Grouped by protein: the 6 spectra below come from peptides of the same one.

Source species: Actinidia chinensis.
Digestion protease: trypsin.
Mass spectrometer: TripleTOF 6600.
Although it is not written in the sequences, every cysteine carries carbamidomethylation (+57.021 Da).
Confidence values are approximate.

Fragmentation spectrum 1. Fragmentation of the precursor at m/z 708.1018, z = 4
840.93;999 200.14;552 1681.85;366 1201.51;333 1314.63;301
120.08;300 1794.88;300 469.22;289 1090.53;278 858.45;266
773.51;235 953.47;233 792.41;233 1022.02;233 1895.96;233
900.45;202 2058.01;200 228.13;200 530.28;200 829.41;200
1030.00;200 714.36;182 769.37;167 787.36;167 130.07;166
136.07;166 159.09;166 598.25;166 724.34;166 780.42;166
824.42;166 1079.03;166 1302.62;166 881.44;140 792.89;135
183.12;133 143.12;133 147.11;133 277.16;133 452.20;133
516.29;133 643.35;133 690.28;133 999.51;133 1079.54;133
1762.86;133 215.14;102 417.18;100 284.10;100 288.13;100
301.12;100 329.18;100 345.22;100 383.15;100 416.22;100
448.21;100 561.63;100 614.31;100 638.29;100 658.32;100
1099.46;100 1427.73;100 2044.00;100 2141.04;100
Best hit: NLTGTWNFTNPGVISHHEILEMYR
P(correct): 99%
Fragment annotation: immonium F (120.08) | immonium Y (136.07) | immonium W (159.09) | a2 (200.14) | int. LT (215.14) | b2 (228.13) | int. TW (288.13) | b3 (329.18) | y3-NH3 (452.20) | y3 (469.22) | y4 (598.25) | y9++ (614.31) | y11++ (714.36) | b7-H2O (769.37) | b7 (787.36) | y13++ (792.41) | y6 (824.42) | y14++ (840.93) | y7 (953.47) | y17++ (1022.02) | y18++ (1079.03) | y8 (1090.53) | y10 (1314.63) | y11 (1427.73) | y15 (1794.88) | y16 (1895.96)

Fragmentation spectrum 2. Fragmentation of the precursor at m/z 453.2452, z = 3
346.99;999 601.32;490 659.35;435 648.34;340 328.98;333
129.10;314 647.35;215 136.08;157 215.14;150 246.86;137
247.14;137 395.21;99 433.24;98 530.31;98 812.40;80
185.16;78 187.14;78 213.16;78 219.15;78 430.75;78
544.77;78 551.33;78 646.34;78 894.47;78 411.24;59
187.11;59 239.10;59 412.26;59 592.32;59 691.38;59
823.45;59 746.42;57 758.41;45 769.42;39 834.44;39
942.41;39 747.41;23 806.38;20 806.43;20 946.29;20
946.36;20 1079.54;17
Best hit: GVIGHAYNIGTQK
P(correct): 99%
Fragment annotation: a2 (129.10) | immonium Y (136.08) | y4 (433.24) | y10++ (544.77) | y11-H2O++ (592.32) | y11++ (601.32) | b8 (812.40) | y8 (894.47)

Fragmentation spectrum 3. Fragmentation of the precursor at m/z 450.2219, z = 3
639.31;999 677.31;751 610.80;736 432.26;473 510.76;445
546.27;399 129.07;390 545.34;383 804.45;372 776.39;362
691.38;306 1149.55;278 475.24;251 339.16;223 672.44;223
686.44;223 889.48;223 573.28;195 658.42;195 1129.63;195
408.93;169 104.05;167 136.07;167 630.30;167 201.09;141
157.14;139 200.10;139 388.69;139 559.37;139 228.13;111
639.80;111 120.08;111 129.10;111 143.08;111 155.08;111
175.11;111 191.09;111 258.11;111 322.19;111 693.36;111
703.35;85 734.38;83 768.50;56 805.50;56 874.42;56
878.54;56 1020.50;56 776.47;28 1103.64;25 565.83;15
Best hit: AGAEMLVMAYHR
P(correct): 99%
Fragment annotation: immonium M (104.05) | b2 (129.07) | immonium Y (136.07) | b3 (200.10) | int. AE (201.09) | int. GAE (258.11) | y5++ (339.16) | y6++ (388.69) | y3 (475.24) | y8++ (510.76) | y4 (546.27) | b6 (573.28) | y10++ (610.80) | y11-H2O++ (630.30) | y11++ (639.31) | y5 (677.31) | y6 (776.39) | b9 (874.42) | y7 (889.48) | y8 (1020.50) | y9 (1149.55)

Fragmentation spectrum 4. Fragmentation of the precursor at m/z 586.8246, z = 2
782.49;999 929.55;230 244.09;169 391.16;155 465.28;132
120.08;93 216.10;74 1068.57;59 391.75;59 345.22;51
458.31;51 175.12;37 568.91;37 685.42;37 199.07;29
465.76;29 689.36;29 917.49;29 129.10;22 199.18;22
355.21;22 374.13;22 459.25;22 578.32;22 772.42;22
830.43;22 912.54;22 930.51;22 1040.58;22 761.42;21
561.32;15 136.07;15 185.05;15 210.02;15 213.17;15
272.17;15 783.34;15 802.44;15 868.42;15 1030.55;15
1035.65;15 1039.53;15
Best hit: NEFPNLLGIR
P(correct): 99%
Fragment annotation: immonium F (120.08) | y1 (175.12) | a2 (216.10) | b2 (244.09) | y3 (345.22) | b3-NH3 (374.13) | b3 (391.16) | y7++ (391.75) | y4 (458.31) | y8++ (465.28) | precursor-NH3++ (578.32) | y6 (685.42) | y7 (782.49) | b8-NH3 (868.42) | y8-NH3 (912.54) | y8 (929.55) | y9-H2O (1040.58)

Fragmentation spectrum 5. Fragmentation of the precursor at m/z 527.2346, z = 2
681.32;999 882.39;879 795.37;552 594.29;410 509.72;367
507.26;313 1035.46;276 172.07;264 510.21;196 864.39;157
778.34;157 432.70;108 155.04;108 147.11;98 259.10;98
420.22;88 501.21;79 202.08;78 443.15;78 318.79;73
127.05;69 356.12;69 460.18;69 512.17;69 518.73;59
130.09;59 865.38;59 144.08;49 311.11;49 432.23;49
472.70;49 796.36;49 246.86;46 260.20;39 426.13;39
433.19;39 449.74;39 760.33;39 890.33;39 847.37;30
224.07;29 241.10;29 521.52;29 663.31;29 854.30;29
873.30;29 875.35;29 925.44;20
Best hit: GNSNSSSCLK
P(correct): 99%
Fragment annotation: y1-NH3 (130.09) | y1 (147.11) | b2-NH3 (155.04) | b2 (172.07) | b3-H2O (241.10) | b3 (259.10) | y2 (260.20) | b4-NH3 (356.12) | y3 (420.22) | y8-H2O++ (432.70) | y8-NH3++ (433.19) | b5-NH3 (443.15) | b5 (460.18) | y4 (507.26) | precursor-NH3++ (518.73) | y5 (594.29) | y6-H2O (663.31) | y6 (681.32) | y7-NH3 (778.34) | y7 (795.37) | y8-H2O (864.39) | y8-NH3 (865.38) | y8 (882.39) | b9-NH3 (890.33)

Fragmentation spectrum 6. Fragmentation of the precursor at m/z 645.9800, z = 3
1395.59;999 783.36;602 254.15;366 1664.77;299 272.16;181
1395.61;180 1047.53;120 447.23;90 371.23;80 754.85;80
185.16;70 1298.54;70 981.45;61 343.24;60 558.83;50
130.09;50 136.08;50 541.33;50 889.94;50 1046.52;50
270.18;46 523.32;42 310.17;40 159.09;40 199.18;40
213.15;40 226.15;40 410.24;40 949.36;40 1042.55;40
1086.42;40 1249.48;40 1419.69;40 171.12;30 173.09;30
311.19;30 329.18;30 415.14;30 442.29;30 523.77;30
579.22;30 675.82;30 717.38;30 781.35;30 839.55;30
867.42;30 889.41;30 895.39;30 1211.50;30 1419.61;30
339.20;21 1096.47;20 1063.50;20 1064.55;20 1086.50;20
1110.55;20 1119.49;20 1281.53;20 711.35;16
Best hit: ASLVGLPSDDNCFLHYK
P(correct): 99%
Fragment annotation: y1-NH3 (130.09) | immonium Y (136.08) | b3-H2O (254.15) | b3 (272.16) | y2 (310.17) | a4 (343.24) | b4 (371.23) | b5-H2O (410.24) | y3 (447.23) | b6-H2O (523.32) | b6 (541.33) | y12++ (754.85) | y13++ (783.36) | y6 (867.42) | y7 (981.45) | y9 (1211.50) | y10-NH3 (1281.53) | y10 (1298.54) | y11 (1395.59) | y14 (1664.77)

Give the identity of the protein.
UDP-4-keto-6-deoxy-D-glucose 3,5-epimerase/UDP-4-keto-L-rhamnose 4-keto-reductase (CEY00_Acc10023, A0A2R6R4P6).

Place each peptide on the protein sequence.
AGAEMLVMAYHR (168-179), GVIGHAYNIGTQK (246-258), ASLVGLPSDDNCFLHYK (343-359), GNSNSSSCLK (366-375), NLTGTWNFTNPGVISHHEILEMYR (560-583), NEFPNLLGIR (620-629).

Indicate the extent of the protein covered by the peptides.
86 of 643 residues, which is 13%.